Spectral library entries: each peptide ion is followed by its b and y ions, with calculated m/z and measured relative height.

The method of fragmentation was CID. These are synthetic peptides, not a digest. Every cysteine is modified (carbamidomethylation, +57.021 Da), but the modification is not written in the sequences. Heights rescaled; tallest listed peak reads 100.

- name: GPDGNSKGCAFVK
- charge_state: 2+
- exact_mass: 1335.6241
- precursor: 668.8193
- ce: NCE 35
m/e	Intensity (%)	Annotation
246.181	13	y2
270.108	10	b3
327.130	3	b4
328.654	2	b7++
393.250	17	y3
405.221	2	y7++
437.180	2	b9++
441.173	8	b5
448.737	4	y8++
464.287	15	y4
472.698	2	b10++
505.758	4	y9++
528.205	8	b6
534.269	100	y10++
546.232	10	b11++
591.782	28	y11++
595.767	6	b12++
624.317	14	y5
640.309	23	y12++
656.300	25	b7
681.339	73	y6
713.321	5	b8
809.434	28	y7
873.352	10	b9
896.466	42	y8
944.389	19	b10
1010.509	12	y9
1067.530	18	y10
1091.458	41	b11
1182.557	10	y11
1190.526	51	b12

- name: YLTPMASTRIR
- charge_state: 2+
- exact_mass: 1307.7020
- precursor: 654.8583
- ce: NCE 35
m/e	Intensity (%)	Annotation
277.155	16	b2
288.203	5	y2
316.696	2	y5++
352.214	2	y6++
378.202	11	b3
417.734	2	y7++
444.304	4	y3
466.261	100	y8++
511.260	2	b9++
516.785	57	y9++
545.352	4	y4
567.802	3	b10++
573.327	12	y10++
606.296	4	b5
632.384	58	y5
677.333	1	b6
703.421	9	y6
834.461	6	y7
931.514	40	y8
1021.514	9	b9
1032.562	9	y9
1134.598	19	b10

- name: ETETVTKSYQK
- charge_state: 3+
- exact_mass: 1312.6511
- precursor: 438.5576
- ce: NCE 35
m/e	Intensity (%)	Annotation
327.184	4	y5++
377.708	20	y6++
427.243	100	y7++
477.766	17	y8++
525.267	8	y4
542.288	14	y9++
584.280	1	b10++
592.812	2	y10++

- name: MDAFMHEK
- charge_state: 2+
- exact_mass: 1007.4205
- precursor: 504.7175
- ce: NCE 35
m/e	Intensity (%)	Annotation
247.075	36	b2
276.155	7	y2
318.112	19	b3
346.165	2	y5++
381.684	42	y6++
413.214	14	y3
431.665	2	b7++
439.197	14	y7++
465.180	15	b4
544.255	30	y4
596.221	2	b5
691.323	36	y5
733.280	12	b6
762.360	100	y6
862.322	10	b7
877.387	46	y7

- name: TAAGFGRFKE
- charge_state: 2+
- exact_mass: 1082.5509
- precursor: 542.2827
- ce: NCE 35
m/e	Intensity (%)	Annotation
173.092	7	b2
420.722	14	y7++
456.240	100	y8++
468.756	29	b9++
491.759	21	y9++
636.346	29	y5
783.415	14	y6
808.410	7	b8
840.436	29	y7
911.473	21	y8
936.505	14	b9

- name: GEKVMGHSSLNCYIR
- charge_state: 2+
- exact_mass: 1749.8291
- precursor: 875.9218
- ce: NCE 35
m/e	Intensity (%)	Annotation
288.203	2	y2
315.166	4	b3
413.697	1	b8++
414.235	26	b4
451.266	5	y3
545.275	16	b5
575.277	3	y9++
602.297	12	b6
603.788	5	y10++
611.297	11	y4
669.308	8	y11++
718.842	16	y12++
725.340	23	y5
739.356	40	b7
782.890	72	y13++
788.866	3	b14++
826.388	20	b8
838.424	17	y6
847.411	9	y14++
913.420	4	b9
925.456	44	y7
1012.488	96	y8
1026.504	11	b10
1140.547	7	b11
1149.547	55	y9
1206.568	100	y10
1300.577	3	b12
1337.609	88	y11
1436.677	18	y12
1463.641	4	b13
1576.725	11	b14

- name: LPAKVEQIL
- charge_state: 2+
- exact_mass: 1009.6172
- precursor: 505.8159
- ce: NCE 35
m/e	Intensity (%)	Annotation
211.144	6	b2
245.186	12	y2
282.181	3	b3
319.697	2	b6++
373.245	5	y3
383.727	25	b7++
410.276	6	b4
440.269	89	b8++
449.274	100	y8++
509.345	1	b5
601.356	1	y5
638.387	13	b6
729.451	4	y6
766.446	47	b7
800.488	17	y7
879.530	23	b8
897.540	9	y8

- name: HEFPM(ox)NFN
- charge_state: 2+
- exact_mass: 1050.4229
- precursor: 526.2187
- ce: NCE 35
m/e	Intensity (%)	Annotation
256.119	3	b4++
267.109	4	b2
280.129	9	y2
386.658	10	b6++
394.172	6	y3
414.177	34	b3
460.192	100	b7++
511.230	19	b4
638.260	25	y5
658.265	9	b5
772.308	19	b6
785.329	4	y6
919.377	44	b7

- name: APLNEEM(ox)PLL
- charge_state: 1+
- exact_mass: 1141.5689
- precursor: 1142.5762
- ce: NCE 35
m/e	Intensity (%)	Annotation
342.239	4	y3
396.224	4	b4
489.274	12	y4
525.267	17	b5
618.317	3	y5
654.309	27	b6
747.359	2	y6
801.345	100	b7
861.402	11	y7
898.398	5	b8
974.486	5	y8
1011.482	68	b9
1071.539	8	y9

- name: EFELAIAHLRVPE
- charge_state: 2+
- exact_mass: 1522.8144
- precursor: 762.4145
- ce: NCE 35
m/e	Intensity (%)	Annotation
245.113	30	y2
277.118	3	b2
344.182	11	y3
375.716	5	y6++
406.161	10	b3
411.235	7	y7++
456.235	3	b8++
467.777	3	y8++
500.283	46	y4
503.296	8	y9++
512.777	2	b9++
519.245	8	b4
559.838	16	y10++
590.282	64	b5
613.367	57	y5
624.359	23	y11++
640.362	95	b11++
688.888	46	b12++
697.893	84	y12++
703.366	15	b6
750.426	59	y6
774.403	8	b7
821.463	100	y7
911.462	25	b8
934.547	57	y8
1005.584	38	y9
1024.546	36	b9
1118.668	8	y10
1180.647	21	b10
1247.711	3	y11
1279.716	69	b11

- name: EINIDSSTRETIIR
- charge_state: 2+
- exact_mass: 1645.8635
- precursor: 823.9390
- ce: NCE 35
m/e	Intensity (%)	Annotation
288.203	1	y2
357.177	2	b3
401.287	2	y3
488.283	1	y8++
502.335	11	y4
531.799	100	y9++
589.312	2	y10++
631.377	7	y5
645.854	2	y11++
702.876	4	y12++
759.352	15	b7
860.400	2	b8
888.526	4	y7
1016.501	3	b9
1062.590	2	y9
1145.543	7	b10
1246.591	2	b11
1359.675	4	b12
1472.759	10	b13

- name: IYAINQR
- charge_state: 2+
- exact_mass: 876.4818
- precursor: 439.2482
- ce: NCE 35
m/e	Intensity (%)	Annotation
175.119	20	y1
277.155	10	b2
301.174	2	y5++
303.178	24	y2
348.192	46	b3
382.706	5	y6++
417.220	100	y3
461.276	22	b4
530.305	59	y4
575.319	5	b5
601.342	12	y5
703.377	5	b6